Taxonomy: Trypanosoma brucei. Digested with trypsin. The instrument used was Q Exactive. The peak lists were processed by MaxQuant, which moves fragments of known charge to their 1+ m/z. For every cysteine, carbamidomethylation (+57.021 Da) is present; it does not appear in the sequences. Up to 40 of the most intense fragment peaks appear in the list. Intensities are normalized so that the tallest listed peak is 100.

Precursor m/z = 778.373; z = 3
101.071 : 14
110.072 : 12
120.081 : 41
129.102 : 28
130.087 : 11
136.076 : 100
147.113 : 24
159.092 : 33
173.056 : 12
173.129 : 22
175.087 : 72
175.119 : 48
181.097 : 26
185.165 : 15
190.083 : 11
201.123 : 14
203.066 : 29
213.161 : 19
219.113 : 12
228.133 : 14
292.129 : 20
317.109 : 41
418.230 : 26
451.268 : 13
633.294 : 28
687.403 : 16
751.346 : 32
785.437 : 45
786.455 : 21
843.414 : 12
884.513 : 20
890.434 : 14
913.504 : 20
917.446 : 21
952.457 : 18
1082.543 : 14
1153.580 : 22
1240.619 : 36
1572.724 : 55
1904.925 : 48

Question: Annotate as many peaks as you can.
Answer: 175.119 = y(1)+ +R | 451.268 = y(3)+ +YL | 1082.543 = y(9)+ | 1153.580 = y(10)+ +A | 1240.619 = y(11)+ +S | 751.346 = y(13)++ +TC | 1572.724 = y(14)+ +A | 843.414 = y(15)++ +L | 952.457 = y(17)++ +AF | 203.066 = b(2)+ +SD | 317.109 = b(3)+ +N | 219.113 = int AF | 228.133 = int NI | 120.081 = F immonium | 136.076 = Y immonium

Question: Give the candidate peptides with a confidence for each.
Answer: SDNIAFLATCSASTEAKDYLR
Certainty: 99%

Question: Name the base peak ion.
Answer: m/z 136.076, ion Y immonium, the immonium ion of tyrosine.